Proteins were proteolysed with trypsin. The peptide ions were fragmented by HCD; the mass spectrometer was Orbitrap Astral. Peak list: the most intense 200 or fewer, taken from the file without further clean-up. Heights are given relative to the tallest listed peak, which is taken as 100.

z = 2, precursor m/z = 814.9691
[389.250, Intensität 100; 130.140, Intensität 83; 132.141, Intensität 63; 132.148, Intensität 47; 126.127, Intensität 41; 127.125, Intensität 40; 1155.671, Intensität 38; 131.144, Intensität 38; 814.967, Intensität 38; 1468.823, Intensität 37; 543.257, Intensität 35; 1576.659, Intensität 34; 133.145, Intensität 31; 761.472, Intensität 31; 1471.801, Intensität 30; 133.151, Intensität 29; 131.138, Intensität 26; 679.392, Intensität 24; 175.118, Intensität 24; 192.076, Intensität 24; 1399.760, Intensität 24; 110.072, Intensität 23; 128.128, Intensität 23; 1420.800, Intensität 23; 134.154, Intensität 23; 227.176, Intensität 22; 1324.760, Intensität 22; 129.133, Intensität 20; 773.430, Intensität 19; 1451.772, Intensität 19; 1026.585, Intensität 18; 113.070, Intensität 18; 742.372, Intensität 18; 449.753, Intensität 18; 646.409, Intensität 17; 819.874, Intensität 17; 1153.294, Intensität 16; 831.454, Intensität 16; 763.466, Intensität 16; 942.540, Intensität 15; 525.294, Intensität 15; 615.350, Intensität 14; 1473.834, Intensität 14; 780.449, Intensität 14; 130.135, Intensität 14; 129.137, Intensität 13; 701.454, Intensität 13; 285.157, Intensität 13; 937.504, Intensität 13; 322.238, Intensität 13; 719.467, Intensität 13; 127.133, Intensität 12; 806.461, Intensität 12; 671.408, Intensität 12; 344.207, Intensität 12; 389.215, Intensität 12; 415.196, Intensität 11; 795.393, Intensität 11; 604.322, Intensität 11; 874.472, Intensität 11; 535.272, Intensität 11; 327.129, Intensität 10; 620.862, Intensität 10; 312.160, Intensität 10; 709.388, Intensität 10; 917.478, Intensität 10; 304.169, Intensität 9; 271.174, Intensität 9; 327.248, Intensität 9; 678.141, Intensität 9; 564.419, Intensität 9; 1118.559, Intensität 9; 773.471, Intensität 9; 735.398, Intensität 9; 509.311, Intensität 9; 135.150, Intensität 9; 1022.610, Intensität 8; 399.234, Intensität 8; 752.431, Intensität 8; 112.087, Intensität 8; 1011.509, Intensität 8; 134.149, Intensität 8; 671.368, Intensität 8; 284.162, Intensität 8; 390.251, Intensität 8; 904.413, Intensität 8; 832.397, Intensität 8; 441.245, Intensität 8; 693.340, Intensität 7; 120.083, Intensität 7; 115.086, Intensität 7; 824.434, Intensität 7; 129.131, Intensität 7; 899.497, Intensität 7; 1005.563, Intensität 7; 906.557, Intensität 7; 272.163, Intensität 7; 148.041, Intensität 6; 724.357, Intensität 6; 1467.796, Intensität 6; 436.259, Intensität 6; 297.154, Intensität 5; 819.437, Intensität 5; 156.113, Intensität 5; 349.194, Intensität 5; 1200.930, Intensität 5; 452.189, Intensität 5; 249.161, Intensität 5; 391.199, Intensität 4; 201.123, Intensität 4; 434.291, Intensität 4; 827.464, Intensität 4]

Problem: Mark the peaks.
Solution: 389.25 y3, 130.14 reporter ion, 132.14 reporter ion, 132.15 reporter ion, 126.13 reporter ion, 127.13 reporter ion, 131.14 reporter ion, 814.97 p++, 133.15 reporter ion, 133.15 reporter ion, 131.14 reporter ion, 175.12 y1, 128.13 reporter ion, 134.15 reporter ion, 129.13 reporter ion, 525.29 b2, 130.14 reporter ion, 129.14 reporter ion, 127.13 reporter ion, 806.46 p-NH3++, 271.17 y2-NH3, 735.40 b4-NH3, 135.15 reporter ion, 752.43 b4, 112.09 imm. R-NH3, 134.15 reporter ion, 390.25 y3 isotope, 120.08 imm. F, 129.13 reporter ion, 899.50 b5, 1005.56 y8

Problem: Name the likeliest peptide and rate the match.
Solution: (tmtpro)-YGVQFLLDTLR
Confidence in the match: secure, 98%
Lower-ranked matches: -

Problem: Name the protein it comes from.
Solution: Neurobeachin-like protein 1 (NBEAL1, Q6ZS30), residues 1040 to 1050.

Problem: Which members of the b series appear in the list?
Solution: b2, b4 and b5.

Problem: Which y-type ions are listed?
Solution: y1, y3 and y8.

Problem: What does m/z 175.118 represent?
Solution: m/z 175.118 corresponds to y1, i.e. the last residue (R), charge 1+.